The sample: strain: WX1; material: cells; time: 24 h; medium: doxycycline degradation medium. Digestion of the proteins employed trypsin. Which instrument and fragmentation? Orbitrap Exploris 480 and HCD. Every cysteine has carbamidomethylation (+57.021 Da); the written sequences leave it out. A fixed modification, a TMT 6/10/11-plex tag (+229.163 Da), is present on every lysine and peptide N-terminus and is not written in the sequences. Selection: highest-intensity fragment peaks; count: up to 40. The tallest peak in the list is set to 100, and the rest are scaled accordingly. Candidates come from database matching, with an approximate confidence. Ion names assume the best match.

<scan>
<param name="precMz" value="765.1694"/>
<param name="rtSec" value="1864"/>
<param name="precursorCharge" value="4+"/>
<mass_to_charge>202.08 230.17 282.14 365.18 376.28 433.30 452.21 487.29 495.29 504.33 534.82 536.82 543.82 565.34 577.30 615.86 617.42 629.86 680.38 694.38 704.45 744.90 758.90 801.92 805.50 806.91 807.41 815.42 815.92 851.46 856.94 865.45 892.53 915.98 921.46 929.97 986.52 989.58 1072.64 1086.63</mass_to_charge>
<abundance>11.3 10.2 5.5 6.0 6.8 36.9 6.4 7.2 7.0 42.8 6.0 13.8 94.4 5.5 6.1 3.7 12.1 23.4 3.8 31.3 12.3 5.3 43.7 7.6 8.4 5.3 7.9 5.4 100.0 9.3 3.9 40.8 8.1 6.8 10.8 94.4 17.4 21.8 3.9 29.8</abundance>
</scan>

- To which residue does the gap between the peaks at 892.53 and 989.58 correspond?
  For a gap of 97.05, the match is proline (P), with residue mass 97.05.

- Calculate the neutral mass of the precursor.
  The value is 3056.648 Da, the product of (m/z − 1.00728) and 4.

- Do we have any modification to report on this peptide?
  No modifications to list.

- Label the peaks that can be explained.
  376.28 -> y1 +K, 433.30 -> y2 +G, 504.33 -> y3 +A, 617.42 -> y4 +L, 704.45 -> y5 +S, 805.50 -> y6 +T, 892.53 -> y7 +S, 989.58 -> y8 +P, 495.29 -> y8++, 1086.63 -> y9 +P, 543.82 -> y9++, 487.29 -> b5++, 1072.64 -> b6 +V, 536.82 -> b6++, 629.86 -> b8++ +GE, 694.38 -> b9++ +E, 758.90 -> b10++ +E, 815.92 -> b11++ +N, 865.45 -> b12++ +V, 929.97 -> b13++ +E, 986.52 -> b14++ +L, 534.82 -> y9-H2O++, 806.91 -> b11-H2O++, 807.41 -> b11-NH3++, 856.94 -> b12-NH3++, 921.46 -> b13-NH3++, 282.14 -> int(PPS), 230.17 -> tag ion

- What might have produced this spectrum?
  GKAEEVGEEENVELPPSTSLAGK
Assignment confidence: 98%

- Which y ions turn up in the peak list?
  y1, y2, y3, y4, y5, y6, y7, y8 and y9.

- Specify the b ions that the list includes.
  b5, b6, b8, b9, b10, b11, b12, b13 and b14.

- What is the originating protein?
  Type VI secretion system contractile sheath protein TssC (AOB46_20800, A0A0N0IU16, Chryseobacterium indologenes), residues 256 to 278; it is shared, with other genes numbering 5.

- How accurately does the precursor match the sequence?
  theoretical_mz=765.1694; error=0.0 ppm.